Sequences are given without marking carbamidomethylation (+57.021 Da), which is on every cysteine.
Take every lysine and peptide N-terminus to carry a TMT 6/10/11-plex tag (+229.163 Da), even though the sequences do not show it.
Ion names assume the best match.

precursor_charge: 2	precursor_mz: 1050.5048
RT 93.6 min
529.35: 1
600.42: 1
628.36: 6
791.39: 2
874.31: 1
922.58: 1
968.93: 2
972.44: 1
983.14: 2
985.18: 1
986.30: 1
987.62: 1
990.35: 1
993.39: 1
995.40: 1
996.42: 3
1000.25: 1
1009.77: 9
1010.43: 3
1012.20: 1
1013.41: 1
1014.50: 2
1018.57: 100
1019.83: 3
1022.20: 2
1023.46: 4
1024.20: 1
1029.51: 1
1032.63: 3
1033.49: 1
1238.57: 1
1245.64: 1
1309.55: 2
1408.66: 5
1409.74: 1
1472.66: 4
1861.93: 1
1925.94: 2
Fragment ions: 791.39 y7; 1023.46 y9 +TM; 1309.55 b11
Suggested sequence: ANNVM[Oxidation]SGGTTMYPGIADR (90%)
Modifications: oxidation on M5 | Molecular formula: C84[13C]4H143N24[15N]O30S2 | Calculated monoisotopic mass: 2098.9979 Da | Error: -1.3 ppm | Matched intensity: 4% | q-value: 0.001 | From protein: Actin, alpha skeletal muscle (Acta1, P68134) | Position in protein: 297-314 | Specificity: one end was not made by the enzyme

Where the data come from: Source organism: Mus musculus. The proteins had been digested by trypsin. Acquisition details: instrument Orbitrap Fusion Lumos, fragmentation CID. Expect fragment mass errors of up to 0.5 m/z.